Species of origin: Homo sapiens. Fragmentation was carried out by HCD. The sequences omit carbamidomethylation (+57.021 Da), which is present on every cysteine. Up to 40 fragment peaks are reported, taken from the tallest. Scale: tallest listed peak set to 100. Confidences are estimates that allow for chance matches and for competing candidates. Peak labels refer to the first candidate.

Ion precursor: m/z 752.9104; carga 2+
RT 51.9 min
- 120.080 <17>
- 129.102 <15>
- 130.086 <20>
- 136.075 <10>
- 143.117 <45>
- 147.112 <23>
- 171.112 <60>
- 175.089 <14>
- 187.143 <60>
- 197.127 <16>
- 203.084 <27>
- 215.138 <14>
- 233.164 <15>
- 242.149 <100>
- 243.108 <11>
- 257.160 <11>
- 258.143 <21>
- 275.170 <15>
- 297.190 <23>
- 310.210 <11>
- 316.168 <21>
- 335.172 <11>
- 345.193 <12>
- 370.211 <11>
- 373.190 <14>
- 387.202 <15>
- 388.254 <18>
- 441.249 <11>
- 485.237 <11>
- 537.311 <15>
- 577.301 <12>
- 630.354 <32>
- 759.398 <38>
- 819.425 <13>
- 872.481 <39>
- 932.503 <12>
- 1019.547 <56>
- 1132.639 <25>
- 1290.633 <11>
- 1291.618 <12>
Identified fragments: 120.080 imm. F | 129.102 y1-H2O | 130.086 y1-NH3 | 143.117 a2 | 147.112 y1 | 171.112 b2 | 175.089 int AM-CO | 203.084 int AM | 242.149 b3 | 243.108 int NQ | 257.160 y2-H2O | 258.143 y2-NH3 | 275.170 y2 | 316.168 int AML | 345.193 a4 | 373.190 b4 | 388.254 y3 | 485.237 int LENQ | 630.354 y5 | 759.398 y6 | 872.481 y7 | 1019.547 y8 | 1132.639 y9
Top hit: AVAMLFLENQIQK - 99%
Elemental formula: C68H113N17O19S
Precursor error: -3.8 ppm
Share of listed intensity explained: 70%
Backbone bonds with an ion: 10 of 12
Species: Homo sapiens
Neutral mass: 1503.806 Da